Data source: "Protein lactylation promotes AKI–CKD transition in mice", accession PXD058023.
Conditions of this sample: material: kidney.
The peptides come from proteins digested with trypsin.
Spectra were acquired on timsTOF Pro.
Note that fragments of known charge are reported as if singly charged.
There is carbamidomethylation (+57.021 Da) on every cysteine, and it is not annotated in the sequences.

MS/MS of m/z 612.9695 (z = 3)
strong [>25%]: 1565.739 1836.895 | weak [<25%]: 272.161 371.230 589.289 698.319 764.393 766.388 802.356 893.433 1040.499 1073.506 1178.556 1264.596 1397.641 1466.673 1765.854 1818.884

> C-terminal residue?
It is arginine (R).

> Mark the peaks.
y6	764.393
y7 +E	893.433
y8 +F	1040.499
y9++ +H	589.289
y10 +S	1264.596
y11++ +M	698.319
y12 +A	1466.673
y13 +V	1565.739
y14 +K[Lactyl]	1765.854
b2 +AK[Lactyl]	272.161
b3 +V	371.230
b9	1073.506
precursor	1836.895

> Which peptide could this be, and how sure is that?
AK[Lactyl]VAMSHFEPSEYIR, 90%

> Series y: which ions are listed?
y6, y7, y8, y9, y10, y11, y12, y13 and y14.

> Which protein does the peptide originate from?
Aconitate hydratase, mitochondrial (Aco2, Q99KI0), residues 30 to 44.